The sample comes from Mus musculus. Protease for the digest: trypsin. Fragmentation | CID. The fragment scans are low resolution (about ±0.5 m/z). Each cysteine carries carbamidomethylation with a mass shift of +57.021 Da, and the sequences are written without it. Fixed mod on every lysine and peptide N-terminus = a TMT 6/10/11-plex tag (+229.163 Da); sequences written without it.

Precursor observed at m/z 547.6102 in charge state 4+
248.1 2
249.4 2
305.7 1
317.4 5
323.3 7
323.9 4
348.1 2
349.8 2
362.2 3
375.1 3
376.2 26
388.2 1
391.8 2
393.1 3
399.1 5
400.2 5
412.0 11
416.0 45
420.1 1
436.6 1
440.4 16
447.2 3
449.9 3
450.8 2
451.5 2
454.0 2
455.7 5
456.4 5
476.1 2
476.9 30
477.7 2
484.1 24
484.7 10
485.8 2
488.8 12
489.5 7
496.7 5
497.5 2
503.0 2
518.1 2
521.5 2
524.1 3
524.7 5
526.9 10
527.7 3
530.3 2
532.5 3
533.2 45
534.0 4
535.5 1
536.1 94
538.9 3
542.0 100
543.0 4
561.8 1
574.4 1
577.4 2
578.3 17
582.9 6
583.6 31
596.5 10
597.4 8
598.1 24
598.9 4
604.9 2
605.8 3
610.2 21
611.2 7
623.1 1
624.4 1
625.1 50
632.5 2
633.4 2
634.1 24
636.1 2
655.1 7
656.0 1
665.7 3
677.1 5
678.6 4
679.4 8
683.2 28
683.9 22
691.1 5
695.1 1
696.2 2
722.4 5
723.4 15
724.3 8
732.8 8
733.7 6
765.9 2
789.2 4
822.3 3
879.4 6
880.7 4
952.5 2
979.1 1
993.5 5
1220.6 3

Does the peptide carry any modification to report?
None to report.

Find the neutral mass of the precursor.
Neutral mass = 4 × (m/z − 1.00728) = 2186.412 Da.

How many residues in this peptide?
It contains 14 residues.

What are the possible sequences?
GIPILVGLLDHPKK, probability 99%

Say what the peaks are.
{"376.2": "y1", "416.0": "y3 2+", "484.1": "y4 2+", "542.0": "y5 2+", "598.1": "y6 2+", "655.1": "y7 2+", "683.2": "y8 2+", "732.8": "y9 2+", "526.9": "y10 3+", "610.2": "b4", "723.4": "b5", "412.0": "b6 2+", "879.4": "b7", "440.4": "b7 2+", "1220.6": "b10", "679.4": "b11 2+", "611.2": "b4 isotope", "724.3": "b5 isotope"}

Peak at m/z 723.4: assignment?
The peak at m/z 723.4 comes from b5, that is, the first 5 residues (GIPIL), charge 1+.

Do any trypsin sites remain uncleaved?
The enzyme failed to cut after K13, giving a count of 1.

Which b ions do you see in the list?
b4, b5, b6, b7, b10 and b11.

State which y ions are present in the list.
y1, y3, y4, y5, y6, y7, y8, y9 and y10.